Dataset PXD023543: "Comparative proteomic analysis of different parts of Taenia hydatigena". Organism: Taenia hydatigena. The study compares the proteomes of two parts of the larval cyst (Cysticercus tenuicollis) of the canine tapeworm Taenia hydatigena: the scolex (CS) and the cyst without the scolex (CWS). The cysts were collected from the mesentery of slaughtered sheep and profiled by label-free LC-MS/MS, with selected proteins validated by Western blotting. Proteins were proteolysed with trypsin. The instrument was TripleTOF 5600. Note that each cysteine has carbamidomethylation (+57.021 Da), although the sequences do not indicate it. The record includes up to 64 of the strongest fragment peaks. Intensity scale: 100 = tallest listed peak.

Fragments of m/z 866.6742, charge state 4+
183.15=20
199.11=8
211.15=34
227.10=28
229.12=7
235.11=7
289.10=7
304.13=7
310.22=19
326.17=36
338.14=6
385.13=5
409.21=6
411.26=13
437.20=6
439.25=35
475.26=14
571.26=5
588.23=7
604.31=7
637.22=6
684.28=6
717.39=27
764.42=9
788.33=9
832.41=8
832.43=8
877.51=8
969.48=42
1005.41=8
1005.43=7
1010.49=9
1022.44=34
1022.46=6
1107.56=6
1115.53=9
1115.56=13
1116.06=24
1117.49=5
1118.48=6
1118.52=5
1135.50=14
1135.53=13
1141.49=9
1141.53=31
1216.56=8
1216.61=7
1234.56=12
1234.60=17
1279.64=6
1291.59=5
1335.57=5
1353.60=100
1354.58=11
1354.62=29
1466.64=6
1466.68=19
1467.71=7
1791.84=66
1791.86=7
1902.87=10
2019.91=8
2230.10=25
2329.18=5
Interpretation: YASICQQNGLVPIVEPEVLPDGDHDLETAQR
Estimated probability: 0.90
PTMs: only the fixed ones | Mass error: -1.4 ppm | Share of listed intensity explained: 76% | Backbone bonds with an ion: 14 of 30 | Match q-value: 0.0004 | Neutral mass: 3462.668 Da | Residues the ladder does not order: Y1-A2, S3-G9, P12-I13, V14-E15, P16-V18, P20-D21, G22-D23, T28-R31
Assignments: 183.15: internal PI-CO | 199.11: internal EP-CO | 211.15: internal PI | 227.10: internal EP | 229.12: internal VE | 235.11: b2 | 289.10: internal CQ | 304.13: b3-H2O | 310.22: internal LVP | 326.17: internal VEP | 385.13: internal PDGD | 439.25: internal PIVE | 475.26: y4 | 571.26: y10(2+) | 604.31: y5 | 637.22: internal PDGDHD | 717.39: y6 | 832.41: y7 | 969.48: y8 | 1005.41: b9-NH3 | 1010.49: y18(2+) | 1022.44: b9 | 1115.56: y20(2+) | 1116.06: y20(2+)+i | 1117.49: b10-H2O | 1118.48: b10-NH3 | 1135.53: b10 | 1141.53: y10 | 1216.56: b11-H2O | 1234.60: b11 | 1335.57: y12-H2O | 1353.60: y12 | 1466.68: y13 | 1791.84: y16 | 1902.87: y17-H2O | 2230.10: y20 | 2329.18: y21